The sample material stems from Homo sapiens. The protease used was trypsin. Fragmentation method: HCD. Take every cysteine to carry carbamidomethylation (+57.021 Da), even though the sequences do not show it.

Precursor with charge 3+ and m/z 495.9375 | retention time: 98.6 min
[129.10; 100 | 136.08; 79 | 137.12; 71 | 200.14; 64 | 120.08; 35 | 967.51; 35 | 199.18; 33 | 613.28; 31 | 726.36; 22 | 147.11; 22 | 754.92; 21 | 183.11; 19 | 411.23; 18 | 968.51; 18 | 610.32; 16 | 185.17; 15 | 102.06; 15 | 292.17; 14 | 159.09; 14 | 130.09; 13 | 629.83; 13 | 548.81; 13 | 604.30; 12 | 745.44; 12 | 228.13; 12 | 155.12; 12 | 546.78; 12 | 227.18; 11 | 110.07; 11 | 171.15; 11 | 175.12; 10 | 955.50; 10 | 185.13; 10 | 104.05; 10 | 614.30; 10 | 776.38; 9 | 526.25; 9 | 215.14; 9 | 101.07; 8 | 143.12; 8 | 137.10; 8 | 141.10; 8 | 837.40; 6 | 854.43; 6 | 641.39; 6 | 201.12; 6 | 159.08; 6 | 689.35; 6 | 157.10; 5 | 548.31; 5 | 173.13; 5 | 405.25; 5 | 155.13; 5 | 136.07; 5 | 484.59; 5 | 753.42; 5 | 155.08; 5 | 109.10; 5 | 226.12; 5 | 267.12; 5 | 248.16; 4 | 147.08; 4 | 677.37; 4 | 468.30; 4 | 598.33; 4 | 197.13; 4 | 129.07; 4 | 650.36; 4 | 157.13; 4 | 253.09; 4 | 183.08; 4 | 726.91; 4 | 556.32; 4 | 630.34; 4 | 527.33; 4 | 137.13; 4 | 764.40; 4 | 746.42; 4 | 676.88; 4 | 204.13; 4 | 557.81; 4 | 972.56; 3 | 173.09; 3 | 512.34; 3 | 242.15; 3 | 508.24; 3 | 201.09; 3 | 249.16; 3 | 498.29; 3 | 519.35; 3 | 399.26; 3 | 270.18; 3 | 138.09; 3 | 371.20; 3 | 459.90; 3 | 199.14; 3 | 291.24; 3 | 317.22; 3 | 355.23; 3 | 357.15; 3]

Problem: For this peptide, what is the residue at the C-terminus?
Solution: Lysine, written K.

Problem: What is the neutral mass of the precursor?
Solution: Result 1484.791 Da; calc: (m/z − 1.00728) × 3.

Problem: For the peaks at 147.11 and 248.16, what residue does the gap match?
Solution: gap=101.05; residue=threonine (T); residue mass=101.05

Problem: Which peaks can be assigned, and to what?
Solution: y1+ at 147.11, y2+ at 248.16, y3+ at 411.23, y4+ at 526.25, y5+ at 613.28, y7+ at 854.43, y8+ at 967.51, y9++ at 548.31, b2+ at 228.13, y1-H2O+ at 129.10, y1-NH3+ at 130.09, y4-H2O+ at 508.24, y7-NH3+ at 837.40, y11-H2O++ at 677.37, a2+ at 200.14, IQL internal at 355.23, LYK internal at 405.25, imm(Q) at 101.07, imm(Y) at 136.08

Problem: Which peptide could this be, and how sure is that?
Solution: NLYKIQLSDYTK (prob. 99%)

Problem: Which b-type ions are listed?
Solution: b2.